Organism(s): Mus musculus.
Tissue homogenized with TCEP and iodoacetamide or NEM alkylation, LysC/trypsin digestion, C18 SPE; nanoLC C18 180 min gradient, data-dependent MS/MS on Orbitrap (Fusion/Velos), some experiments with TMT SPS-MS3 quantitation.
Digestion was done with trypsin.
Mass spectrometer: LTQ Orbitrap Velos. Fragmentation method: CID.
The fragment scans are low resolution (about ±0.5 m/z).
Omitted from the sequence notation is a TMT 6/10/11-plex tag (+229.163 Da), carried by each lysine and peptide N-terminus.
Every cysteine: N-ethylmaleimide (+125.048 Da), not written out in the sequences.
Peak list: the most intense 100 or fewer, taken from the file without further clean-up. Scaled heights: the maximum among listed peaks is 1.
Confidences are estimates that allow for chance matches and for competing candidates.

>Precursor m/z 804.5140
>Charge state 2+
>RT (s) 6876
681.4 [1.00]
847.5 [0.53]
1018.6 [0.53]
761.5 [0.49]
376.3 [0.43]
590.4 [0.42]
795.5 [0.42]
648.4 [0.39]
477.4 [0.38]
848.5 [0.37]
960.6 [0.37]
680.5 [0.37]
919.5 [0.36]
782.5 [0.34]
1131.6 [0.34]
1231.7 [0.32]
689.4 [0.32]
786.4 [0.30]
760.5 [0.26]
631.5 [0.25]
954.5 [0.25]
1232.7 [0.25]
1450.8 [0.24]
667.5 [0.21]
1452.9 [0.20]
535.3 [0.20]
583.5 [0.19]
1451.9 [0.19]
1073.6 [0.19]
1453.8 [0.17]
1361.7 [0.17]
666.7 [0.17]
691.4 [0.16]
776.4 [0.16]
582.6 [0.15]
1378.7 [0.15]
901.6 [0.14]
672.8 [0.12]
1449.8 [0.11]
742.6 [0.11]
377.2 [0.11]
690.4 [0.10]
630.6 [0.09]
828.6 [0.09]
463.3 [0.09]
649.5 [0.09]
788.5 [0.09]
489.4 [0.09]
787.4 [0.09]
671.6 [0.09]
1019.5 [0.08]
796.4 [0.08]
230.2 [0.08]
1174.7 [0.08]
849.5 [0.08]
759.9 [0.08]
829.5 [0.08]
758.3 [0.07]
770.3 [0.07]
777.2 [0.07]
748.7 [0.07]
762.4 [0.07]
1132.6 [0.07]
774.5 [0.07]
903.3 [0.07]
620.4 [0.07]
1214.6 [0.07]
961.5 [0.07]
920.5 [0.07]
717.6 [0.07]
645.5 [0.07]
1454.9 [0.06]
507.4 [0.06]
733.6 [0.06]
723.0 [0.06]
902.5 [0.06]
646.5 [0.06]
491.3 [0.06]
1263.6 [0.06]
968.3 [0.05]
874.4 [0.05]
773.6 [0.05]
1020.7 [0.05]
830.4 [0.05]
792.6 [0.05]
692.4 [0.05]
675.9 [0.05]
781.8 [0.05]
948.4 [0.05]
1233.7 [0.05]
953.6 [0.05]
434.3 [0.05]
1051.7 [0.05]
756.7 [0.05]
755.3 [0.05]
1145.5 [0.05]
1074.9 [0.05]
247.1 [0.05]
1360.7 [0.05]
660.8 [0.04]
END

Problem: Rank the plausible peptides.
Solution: {"FGTLLSAVITK": 0.99}

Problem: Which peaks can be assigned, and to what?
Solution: 376.3 (y(1) +K), 477.4 (y(2) +T), 590.4 (y(3) +I), 689.4 (y(4) +V), 760.5 (y(5) +A), 847.5 (y(6) +S), 960.6 (y(7) +L), 1073.6 (y(8) +L), 1174.7 (y(9) +T), 1231.7 (y(10) +G), 377.2 (b(1) +F), 434.3 (b(2) +G), 535.3 (b(3) +T), 648.4 (b(4) +L), 761.5 (b(5) +L), 919.5 (b(7) +SA), 1018.6 (b(8) +V), 1131.6 (b(9) +I), 671.6 (y(4)-H2O), 742.6 (y(5)-H2O), 901.6 (b(7)-H2O), 507.4 (a(3)), 620.4 (a(4)), 795.5 (p-H2O²⁺), 649.5 (b(4) M+1), 690.4 (y(4) M+1), 762.4 (b(5) M+1), 902.5 (b(7)-H2O M+1), 920.5 (b(7) M+1), 961.5 (y(7) M+1), 1019.5 (b(8) M+1), 1132.6 (b(9) M+1)

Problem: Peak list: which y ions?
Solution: y1, y2, y3, y4, y5, y6, y7, y8, y9 and y10.

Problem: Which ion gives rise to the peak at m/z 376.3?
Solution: It is y(1) at m/z 376.3: the last residue (K), charge 1+.